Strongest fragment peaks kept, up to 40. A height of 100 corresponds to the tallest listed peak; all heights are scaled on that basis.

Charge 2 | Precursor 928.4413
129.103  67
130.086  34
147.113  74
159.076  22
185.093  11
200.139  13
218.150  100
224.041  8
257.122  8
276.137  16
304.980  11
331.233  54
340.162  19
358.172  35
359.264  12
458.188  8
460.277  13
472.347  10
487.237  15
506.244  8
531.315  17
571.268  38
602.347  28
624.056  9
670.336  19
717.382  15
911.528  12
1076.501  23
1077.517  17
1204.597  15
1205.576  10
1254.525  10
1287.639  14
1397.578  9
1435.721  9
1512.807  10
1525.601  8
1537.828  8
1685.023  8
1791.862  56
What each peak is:
mz,ion
218.150,y2
147.113,y1
129.103,y1-H2O
331.233,y3
358.172,b5
130.086,y1-NH3
602.347,y6
1076.501,y10
159.076,b2
340.162,b5-H2O
531.315,y5
276.137,M(+15.99)K internal
487.237,b6-H2O
1204.597,y11
717.382,y7
1287.639,y12-CH4SO
200.139,y2-H2O
460.277,y4
1254.525,b12
257.122,GAGA internal
Possible identities:
1) TGAGAFM(+15.99)KTEEDAAELAK: confident
Share of listed intensity explained: 68%
Bonds covered: 11 of 17
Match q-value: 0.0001
Protein's organism: Bacillus subtilis
Precursor neutral mass: 1854.868 Da

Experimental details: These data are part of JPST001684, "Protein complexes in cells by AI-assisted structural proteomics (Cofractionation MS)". This one is from Bacillus subtilis subsp. subtilis str. 168. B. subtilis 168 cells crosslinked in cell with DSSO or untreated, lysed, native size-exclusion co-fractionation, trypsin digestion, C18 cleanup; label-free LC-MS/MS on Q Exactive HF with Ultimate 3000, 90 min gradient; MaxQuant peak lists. The sample: strain: 168. The peptides come from proteins digested with trypsin.